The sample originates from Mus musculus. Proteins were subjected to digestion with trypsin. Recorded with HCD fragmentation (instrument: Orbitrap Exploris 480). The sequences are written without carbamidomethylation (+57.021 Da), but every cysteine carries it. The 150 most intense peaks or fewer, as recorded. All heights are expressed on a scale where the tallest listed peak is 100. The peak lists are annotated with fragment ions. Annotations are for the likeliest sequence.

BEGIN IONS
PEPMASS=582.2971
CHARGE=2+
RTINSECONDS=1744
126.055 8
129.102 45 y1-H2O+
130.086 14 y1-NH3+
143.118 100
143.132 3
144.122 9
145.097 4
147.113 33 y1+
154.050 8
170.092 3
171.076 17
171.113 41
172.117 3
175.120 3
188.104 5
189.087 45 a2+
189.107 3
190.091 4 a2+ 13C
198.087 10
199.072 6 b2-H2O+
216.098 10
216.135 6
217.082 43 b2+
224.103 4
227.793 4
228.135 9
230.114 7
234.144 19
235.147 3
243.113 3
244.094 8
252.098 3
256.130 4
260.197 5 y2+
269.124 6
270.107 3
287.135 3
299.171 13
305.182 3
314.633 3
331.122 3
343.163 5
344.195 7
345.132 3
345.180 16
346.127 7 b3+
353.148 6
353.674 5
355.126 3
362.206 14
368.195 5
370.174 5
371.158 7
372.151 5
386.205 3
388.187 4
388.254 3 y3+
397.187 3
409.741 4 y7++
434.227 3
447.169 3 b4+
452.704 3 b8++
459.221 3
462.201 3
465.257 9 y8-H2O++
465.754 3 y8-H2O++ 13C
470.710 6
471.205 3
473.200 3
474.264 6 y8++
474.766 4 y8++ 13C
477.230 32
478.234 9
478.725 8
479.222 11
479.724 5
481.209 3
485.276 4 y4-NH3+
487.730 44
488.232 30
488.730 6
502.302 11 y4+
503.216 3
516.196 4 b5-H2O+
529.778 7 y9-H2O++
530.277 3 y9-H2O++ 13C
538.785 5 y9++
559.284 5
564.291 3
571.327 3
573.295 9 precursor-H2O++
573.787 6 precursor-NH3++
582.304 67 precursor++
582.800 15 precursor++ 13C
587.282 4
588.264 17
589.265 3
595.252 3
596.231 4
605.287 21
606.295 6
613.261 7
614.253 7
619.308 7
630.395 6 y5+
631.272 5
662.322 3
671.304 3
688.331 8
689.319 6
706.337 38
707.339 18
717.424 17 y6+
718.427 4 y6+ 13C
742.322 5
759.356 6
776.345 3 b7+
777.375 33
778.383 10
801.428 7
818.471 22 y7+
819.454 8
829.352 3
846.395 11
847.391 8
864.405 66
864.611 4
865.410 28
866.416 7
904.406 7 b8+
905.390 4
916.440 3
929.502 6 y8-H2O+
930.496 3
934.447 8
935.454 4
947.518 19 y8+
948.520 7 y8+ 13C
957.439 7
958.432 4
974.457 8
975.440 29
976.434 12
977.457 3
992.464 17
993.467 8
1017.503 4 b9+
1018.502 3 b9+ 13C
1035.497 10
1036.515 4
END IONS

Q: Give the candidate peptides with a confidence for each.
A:
1) SEETSKNQIK, 99%